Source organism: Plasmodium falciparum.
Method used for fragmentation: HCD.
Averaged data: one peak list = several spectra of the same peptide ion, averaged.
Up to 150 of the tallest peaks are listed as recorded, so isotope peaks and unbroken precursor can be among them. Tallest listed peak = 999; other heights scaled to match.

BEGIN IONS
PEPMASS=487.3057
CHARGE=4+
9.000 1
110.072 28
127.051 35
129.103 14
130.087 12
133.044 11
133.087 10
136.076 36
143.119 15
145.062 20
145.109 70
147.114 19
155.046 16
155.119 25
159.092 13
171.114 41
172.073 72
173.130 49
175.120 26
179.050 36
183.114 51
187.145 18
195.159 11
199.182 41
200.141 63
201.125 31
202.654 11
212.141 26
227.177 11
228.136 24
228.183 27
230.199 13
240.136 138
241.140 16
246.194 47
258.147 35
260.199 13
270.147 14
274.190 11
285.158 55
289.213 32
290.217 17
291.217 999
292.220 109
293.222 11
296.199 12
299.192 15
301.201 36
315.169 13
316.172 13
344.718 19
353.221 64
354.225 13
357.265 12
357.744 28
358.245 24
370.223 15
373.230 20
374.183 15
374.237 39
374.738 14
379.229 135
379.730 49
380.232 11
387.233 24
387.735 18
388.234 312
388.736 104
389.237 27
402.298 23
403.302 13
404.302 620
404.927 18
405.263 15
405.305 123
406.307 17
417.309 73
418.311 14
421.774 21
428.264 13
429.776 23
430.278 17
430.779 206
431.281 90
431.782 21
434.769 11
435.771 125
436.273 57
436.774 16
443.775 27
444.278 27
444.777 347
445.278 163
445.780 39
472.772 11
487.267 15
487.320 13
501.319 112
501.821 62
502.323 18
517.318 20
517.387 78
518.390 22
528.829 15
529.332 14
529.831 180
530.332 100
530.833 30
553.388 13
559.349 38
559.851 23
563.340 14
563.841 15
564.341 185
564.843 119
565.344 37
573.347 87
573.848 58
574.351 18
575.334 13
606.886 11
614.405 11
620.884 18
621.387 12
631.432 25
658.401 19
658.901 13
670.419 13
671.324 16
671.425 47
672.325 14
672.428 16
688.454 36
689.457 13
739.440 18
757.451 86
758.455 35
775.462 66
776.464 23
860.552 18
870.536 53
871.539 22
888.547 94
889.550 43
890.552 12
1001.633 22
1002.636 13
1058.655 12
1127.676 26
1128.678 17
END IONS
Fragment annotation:
291.217: y1 +K(+144.10)
404.302: y2 +I
202.654: y2++
517.387: y3 +L
631.432: y4 +N
688.454: y5 +G
417.309: b1 +(+144.10)-K(+144.10)
301.201: b3++ +PS
344.718: b4++ +S
775.462: b5 +S
388.234: b5++
888.547: b6 +I
444.777: b6++
1001.633: b7 +I
501.319: b7++
1058.655: b8 +G
529.831: b8++
573.347: b9++ +S
658.401: b11++ +LG
274.190: y1-NH3
614.405: y4-NH3
671.425: y5-NH3
670.419: b4-H2O
757.451: b5-H2O
379.229: b5-H2O++
870.536: b6-H2O
435.771: b6-H2O++
1127.676: b9-H2O
564.341: b9-H2O++
620.884: b10-H2O++
860.552: a6
127.051: int GS-H2O
143.119: int IG-CO
145.062: int GS
171.114: int IG
172.073: int GN
173.130: int SI-CO
183.114: int SI-H2O
199.182: int II-CO
200.141: int NL-CO
201.125: int SI
227.177: int II
228.136: int NL
240.136: int IGS-H2O
258.147: int IGS
285.158: int LGN
315.169: int GSLG
145.109: tag ion
241.140: int IGS-H2O isotope
292.220: y1 isotope
293.222: y1 2nd isotope
379.730: b5-H2O++ isotope
380.232: b5-H2O++ 2nd isotope
388.736: b5++ isotope
389.237: b5++ 2nd isotope
405.305: y2 isotope
406.307: y2 2nd isotope
418.311: b1 isotope
436.273: b6-H2O++ isotope
436.774: b6-H2O++ 2nd isotope
445.278: b6++ isotope
445.780: b6++ 2nd isotope
501.821: b7++ isotope
502.323: b7++ 2nd isotope
518.390: y3 isotope
530.332: b8++ isotope
530.833: b8++ 2nd isotope
564.843: b9-H2O++ isotope
565.344: b9-H2O++ 2nd isotope
573.848: b9++ isotope
574.351: b9++ 2nd isotope
621.387: b10-H2O++ isotope
658.901: b11++ isotope
672.428: y5-NH3 isotope
689.457: y5 isotope
758.455: b5-H2O isotope
776.464: b5 isotope
871.539: b6-H2O isotope
889.550: b6 isotope
890.552: b6 2nd isotope
1002.636: b7 isotope
1128.678: b9-H2O isotope
ID: (+144.10)-K(+144.10)PSSSIIGSLGNLIK(+144.10)
Confidence in the match: 99%
Could also be: none in contention
PTMs: an iTRAQ 4-plex tag on the N-terminus, an iTRAQ 4-plex tag on K1 and an iTRAQ 4-plex tag on K15
Bonds covered: 13 of 14